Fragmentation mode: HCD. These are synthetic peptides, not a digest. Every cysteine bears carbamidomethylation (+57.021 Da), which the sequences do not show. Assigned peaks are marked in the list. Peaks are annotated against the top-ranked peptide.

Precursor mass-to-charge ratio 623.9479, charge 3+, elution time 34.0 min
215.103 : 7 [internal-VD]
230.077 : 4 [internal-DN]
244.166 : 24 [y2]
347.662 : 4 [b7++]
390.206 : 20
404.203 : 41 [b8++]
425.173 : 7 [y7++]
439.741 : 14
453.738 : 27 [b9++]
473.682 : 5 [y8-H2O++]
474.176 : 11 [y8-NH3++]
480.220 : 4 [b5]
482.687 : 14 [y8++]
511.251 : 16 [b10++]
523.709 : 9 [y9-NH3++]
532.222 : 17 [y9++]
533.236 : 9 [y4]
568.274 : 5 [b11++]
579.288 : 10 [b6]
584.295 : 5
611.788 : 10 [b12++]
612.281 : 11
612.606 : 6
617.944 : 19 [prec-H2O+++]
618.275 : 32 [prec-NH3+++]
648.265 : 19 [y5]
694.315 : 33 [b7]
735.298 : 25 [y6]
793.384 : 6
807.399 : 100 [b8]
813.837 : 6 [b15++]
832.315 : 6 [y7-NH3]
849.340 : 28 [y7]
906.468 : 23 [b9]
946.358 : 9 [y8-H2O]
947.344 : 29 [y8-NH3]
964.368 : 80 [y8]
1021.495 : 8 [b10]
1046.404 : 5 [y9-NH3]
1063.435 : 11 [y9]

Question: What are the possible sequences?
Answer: GDHGIVDIVDNSDCEPK
Match probability: 99%
Other candidates: nothing close

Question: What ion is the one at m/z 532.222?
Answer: It is y9++ at m/z 532.222: the last 9 residues (VDNSDCEPK), charge 2+.

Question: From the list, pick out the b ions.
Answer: b5, b6, b7, b8, b9, b10, b11, b12 and b15.

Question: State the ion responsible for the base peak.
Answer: You are looking at b8 at m/z 807.399, which corresponds to the first 8 residues (GDHGIVDI), charge 1+.